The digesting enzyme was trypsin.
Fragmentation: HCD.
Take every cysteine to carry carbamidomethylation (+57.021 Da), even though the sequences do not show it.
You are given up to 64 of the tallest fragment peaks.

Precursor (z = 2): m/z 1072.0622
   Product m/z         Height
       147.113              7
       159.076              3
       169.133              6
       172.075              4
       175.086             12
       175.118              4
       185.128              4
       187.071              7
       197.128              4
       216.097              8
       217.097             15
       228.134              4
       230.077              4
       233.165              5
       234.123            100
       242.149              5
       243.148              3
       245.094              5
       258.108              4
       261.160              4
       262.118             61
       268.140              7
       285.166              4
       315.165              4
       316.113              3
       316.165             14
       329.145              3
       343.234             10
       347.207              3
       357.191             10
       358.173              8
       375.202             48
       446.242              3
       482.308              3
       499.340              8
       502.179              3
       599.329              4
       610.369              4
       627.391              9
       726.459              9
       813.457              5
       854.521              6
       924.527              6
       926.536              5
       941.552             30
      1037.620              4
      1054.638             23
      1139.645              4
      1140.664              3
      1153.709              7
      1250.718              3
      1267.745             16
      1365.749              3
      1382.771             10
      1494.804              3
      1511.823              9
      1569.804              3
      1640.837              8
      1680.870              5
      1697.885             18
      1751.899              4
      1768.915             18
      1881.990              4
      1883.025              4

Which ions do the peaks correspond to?
- a2, 234.12
- b2, 262.12
- b3, 375.20
- y8, 941.55
- y9, 1054.64
- y15, 1697.89
- y16, 1768.92
- y11, 1267.75
- y12, 1382.77
- b3-H2O, 357.19
- y3, 343.23
- y13, 1511.82
- y6, 726.46
- y5, 627.39
- y4, 499.34
- b3-NH3, 358.17
- SQ internal, 216.10
- y1, 147.11
- GE internal, 187.07
- y10, 1153.71
- PV-CO internal, 169.13
- y8-NH3, 924.53
- y7, 854.52
- b2-NH3, 245.09
- FL-CO internal, 233.17
- y15-NH3, 1680.87
- LAG internal, 242.15
- DN internal, 230.08
- y17, 1881.99
- PV internal, 197.13
- SQV internal, 315.17
- AGE internal, 258.11
- LA internal, 185.13
- QV internal, 228.13
- y16-NH3, 1751.90
- FL internal, 261.16
- y9-NH3, 1037.62
- QR internal, 285.17
- y5-NH3, 610.37
- y11-NH3, 1250.72
- a3, 347.21
- y13-NH3, 1494.80
- DNV internal, 329.15
- y12-NH3, 1365.75
- GE-CO internal, 159.08
- GEE internal, 316.11
- y4-NH3, 482.31
- b4, 446.24

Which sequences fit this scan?
NFLAGEEDNVISQVQRPVK
ID confidence: 0.99

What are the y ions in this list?
y1, y3, y4, y5, y6, y7, y8, y9, y10, y11, y12, y13, y15, y16 and y17.

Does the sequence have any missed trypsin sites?
The peptide contains none.

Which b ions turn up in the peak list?
b2, b3 and b4.

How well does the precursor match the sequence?
With a calculated m/z of 1072.0607, the error comes to +1.4 ppm.